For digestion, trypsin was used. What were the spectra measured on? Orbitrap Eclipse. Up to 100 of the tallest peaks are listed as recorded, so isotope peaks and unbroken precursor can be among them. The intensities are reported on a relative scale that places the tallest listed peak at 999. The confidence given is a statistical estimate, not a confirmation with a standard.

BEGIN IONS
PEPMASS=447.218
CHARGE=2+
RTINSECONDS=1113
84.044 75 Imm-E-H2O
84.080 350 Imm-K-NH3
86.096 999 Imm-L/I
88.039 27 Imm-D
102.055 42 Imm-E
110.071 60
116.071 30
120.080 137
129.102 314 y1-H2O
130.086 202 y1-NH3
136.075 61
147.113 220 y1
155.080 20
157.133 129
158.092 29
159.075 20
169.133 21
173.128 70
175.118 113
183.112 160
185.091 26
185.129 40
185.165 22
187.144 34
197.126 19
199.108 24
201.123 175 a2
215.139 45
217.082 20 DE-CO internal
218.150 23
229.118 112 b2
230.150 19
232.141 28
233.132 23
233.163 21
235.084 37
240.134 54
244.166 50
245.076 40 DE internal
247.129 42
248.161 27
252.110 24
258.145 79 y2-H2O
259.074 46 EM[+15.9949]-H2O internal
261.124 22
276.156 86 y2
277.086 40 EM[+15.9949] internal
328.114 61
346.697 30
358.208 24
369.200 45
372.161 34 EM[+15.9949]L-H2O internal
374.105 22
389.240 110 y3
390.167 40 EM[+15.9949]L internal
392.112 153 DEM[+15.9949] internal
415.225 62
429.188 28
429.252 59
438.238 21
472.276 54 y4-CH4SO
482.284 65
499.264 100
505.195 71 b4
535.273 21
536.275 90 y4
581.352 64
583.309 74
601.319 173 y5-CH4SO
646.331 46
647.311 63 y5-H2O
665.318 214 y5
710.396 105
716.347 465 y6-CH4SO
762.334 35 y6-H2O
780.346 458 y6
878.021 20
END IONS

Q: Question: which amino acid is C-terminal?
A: It is lysine (K).

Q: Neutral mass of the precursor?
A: Neutral mass: 892.421 Da; formula: (m/z − 1.00728) × 2.

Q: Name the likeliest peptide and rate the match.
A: LDEM[+15.9949]LEK [very strong]
Further peaks fit a co-eluting peptide: ALEVIHGR, 2+, precursor 447.76. Ions: 175.118 y1, 185.129 b2, 232.141 y2, 369.200 y3, 482.284 y4, 581.352 y5, 710.396 y6